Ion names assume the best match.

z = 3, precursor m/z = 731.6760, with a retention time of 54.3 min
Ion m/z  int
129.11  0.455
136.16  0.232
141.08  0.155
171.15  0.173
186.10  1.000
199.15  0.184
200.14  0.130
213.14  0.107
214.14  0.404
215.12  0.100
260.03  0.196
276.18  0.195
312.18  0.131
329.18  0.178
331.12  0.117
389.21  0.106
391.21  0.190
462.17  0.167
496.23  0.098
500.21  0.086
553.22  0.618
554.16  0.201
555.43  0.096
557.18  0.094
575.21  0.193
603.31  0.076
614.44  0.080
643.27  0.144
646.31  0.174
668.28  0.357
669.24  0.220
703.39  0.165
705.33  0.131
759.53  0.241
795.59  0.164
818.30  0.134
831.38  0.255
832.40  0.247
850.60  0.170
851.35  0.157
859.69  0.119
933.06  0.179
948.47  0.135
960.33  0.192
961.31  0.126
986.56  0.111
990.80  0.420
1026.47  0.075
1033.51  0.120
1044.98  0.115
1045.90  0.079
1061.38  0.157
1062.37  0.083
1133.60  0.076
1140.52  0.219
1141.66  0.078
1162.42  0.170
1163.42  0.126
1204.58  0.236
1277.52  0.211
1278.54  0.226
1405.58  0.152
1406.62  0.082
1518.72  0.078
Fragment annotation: [(136.16, "imm(Y)"), (186.10, "a2"), (214.14, "b2"), (276.18, "y2"), (312.18, "b3-NH3"), (329.18, "b3"), (496.23, "y4"), (553.22, "y5"), (554.16, "y5 isotope"), (668.28, "y6"), (703.39, "y12^2"), (795.59, "y14^2"), (831.38, "y7"), (850.60, "y15-H2O^2"), (859.69, "y15^2"), (933.06, "y16^2"), (960.33, "y8"), (961.31, "y8 isotope"), (990.80, "y17^2"), (1061.38, "y9"), (1062.37, "y9 isotope"), (1162.42, "y10"), (1163.42, "y10 isotope"), (1277.52, "y11"), (1405.58, "y12"), (1406.62, "y12 isotope"), (1518.72, "y13")]
Proposed peptide: NVDFQALKDTTEYDGGYTR
Reliability: 0.99
Modified residues: none
Molecular formula: C95H141N25O35
Precursor error: +1.8 ppm
Share of listed intensity explained: 53%
Backbone bonds with an ion: 15 of 18
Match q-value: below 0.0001
Taxon: Xenopus laevis
Precursor neutral mass: 2192.006 Da

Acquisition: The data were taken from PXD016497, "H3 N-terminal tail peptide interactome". Organism(s): Xenopus laevis. Conditions of this sample: material: egg extract; extract: biotinylated H3.3 N-terminal tail peptide pull-down, streptavidin beads. Enzyme used for proteolysis: trypsin. The mass spectrometer used was Orbitrap Fusion, with HCD as the fragmentation method. Fragment m/z values are accurate only to about 0.5.